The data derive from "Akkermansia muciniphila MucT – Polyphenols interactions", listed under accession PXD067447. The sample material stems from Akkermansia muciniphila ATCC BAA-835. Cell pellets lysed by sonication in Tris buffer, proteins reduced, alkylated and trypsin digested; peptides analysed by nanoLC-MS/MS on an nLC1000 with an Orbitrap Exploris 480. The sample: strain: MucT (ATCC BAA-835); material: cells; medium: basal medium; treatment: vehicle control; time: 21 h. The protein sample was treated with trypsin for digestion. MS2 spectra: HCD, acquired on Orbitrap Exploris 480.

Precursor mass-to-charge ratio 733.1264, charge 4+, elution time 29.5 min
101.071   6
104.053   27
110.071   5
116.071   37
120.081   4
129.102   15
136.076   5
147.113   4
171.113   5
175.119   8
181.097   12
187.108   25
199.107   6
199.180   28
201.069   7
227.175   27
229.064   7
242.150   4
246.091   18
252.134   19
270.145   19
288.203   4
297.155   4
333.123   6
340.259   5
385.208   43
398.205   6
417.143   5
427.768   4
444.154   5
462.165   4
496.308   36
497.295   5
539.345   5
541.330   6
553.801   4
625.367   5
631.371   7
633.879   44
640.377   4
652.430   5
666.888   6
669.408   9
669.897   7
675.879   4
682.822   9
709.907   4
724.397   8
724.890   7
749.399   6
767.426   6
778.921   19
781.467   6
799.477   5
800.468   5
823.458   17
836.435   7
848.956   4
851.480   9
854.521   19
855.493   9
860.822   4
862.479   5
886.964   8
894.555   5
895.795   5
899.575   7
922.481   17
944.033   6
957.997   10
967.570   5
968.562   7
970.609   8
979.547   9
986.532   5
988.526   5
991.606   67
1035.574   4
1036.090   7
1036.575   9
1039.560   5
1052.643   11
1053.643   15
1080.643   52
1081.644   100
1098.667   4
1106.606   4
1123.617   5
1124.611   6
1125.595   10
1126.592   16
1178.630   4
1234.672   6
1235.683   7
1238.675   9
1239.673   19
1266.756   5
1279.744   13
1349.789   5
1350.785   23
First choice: MNSEPSNVVKFYN(+0.98)GEQIPLELHKVR
Confidence: 0.98
Also possible: none in contention
Modified residues: deamidation on N13
Calculated monoisotopic mass: 2928.4804 Da
Error: -1.3 ppm
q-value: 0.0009
Source protein: Tryptophanase (Amuc_1995, B2UP35)
Residues: 1-25
Species: Akkermansia muciniphila
Stretches of unproven order: M1-N2, P5-V9, G14-I17, H22-V24
Explained peaks: 175.119 -> y1, 539.345 -> y4, 652.430 -> y5, 781.467 -> y6, 894.555 -> y7, 991.606 -> y8, 496.308 -> y8(2+), 709.907 -> y12(2+), 767.426 -> y13(2+), 848.956 -> y14(2+), 922.481 -> y15(2+), 986.532 -> y16(2+), 1234.672 -> y21(2+), 823.458 -> y21(3+), 246.091 -> b2, 333.123 -> b3, 462.165 -> b4, 229.064 -> b2-NH3, 444.154 -> b4-H2O, 398.205 -> internal PSNV, 625.367 -> internal PSNVVK, 101.071 -> imm. Q, 104.053 -> imm. M, 110.071 -> imm. H, 120.081 -> imm. F, 136.076 -> imm. Y